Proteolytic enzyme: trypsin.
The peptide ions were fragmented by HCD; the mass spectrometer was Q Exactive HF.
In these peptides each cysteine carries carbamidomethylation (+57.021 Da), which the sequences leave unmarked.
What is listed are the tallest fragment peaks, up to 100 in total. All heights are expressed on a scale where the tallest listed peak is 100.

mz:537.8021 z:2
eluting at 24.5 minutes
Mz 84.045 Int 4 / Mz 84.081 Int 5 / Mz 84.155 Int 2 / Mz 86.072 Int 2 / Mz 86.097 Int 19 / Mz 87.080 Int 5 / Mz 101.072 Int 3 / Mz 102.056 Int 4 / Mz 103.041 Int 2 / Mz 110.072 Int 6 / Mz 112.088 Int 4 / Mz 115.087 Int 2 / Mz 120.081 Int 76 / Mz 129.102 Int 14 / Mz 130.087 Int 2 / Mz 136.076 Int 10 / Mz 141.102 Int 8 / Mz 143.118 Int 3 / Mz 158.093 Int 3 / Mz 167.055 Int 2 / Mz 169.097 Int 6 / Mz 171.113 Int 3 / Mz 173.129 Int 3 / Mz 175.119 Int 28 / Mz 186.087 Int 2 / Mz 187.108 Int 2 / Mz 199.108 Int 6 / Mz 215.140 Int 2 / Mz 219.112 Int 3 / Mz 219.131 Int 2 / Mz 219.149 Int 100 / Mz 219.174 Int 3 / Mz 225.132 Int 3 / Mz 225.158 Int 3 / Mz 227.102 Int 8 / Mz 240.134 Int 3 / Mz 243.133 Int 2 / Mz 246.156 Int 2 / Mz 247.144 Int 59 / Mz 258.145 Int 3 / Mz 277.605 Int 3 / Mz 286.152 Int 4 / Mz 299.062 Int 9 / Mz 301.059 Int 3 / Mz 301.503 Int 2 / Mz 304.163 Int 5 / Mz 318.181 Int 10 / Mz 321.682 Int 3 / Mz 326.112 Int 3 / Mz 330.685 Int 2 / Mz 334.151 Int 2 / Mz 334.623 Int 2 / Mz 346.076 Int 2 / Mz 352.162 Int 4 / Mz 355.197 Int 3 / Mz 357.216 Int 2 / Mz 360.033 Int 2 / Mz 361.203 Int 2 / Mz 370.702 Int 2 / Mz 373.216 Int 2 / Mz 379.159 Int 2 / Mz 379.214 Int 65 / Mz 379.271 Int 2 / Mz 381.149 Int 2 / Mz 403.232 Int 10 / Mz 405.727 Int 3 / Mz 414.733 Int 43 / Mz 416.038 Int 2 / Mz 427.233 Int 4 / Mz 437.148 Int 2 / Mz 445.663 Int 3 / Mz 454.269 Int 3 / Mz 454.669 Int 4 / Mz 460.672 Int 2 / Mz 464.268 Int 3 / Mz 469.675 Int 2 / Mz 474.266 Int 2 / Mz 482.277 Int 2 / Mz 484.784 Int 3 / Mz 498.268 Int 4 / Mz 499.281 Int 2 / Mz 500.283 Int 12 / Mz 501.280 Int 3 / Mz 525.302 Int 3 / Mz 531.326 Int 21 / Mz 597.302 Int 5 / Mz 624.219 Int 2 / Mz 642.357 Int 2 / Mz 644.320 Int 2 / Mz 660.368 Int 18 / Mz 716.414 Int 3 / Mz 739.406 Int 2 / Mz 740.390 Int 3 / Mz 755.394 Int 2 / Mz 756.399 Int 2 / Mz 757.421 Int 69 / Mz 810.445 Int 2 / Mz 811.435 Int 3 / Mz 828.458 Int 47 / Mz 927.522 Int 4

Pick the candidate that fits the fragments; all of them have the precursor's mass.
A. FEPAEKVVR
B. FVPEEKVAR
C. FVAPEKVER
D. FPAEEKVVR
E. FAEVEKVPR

FVAPEKVER, choice C.

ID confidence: 99%
Assigned peaks: a(2) at 219.149, F immonium at 120.081, y(6) at 757.421, y(6)^2+ at 379.214, b(2) at 247.144, y(7) at 828.458, y(7)^2+ at 414.733, y(1) at 175.119, y(4) at 531.326, y(5) at 660.368, y(3) at 403.232, b(3) at 318.181, internal PE at 227.102, internal AP-CO at 141.102, internal PE-CO at 199.108, internal AP at 169.097, K-NH3 immonium at 84.081, y(2) at 304.163, y(8) at 927.522, R-NH3 immonium at 112.088, E immonium at 102.056, E-H2O immonium at 84.045, y(2)-H2O at 286.152, internal EK-H2O at 240.134, internal PEK at 355.197, y(5)-H2O^2+ at 321.682, y(6)-NH3 at 740.390, y(8)^2+ at 464.268, internal VA at 171.113, y(7)-NH3 at 811.435, y(1)-NH3 at 158.093, y(7)-H2O^2+ at 405.727, internal PEKV at 454.269, internal EK at 258.145, internal VA-CO at 143.118, y(5)-H2O at 642.357, y(6)-NH3^2+ at 370.702, y(6)-H2O at 739.406, internal EKV at 357.216, y(7)-H2O at 810.445, y(5)^2+ at 330.685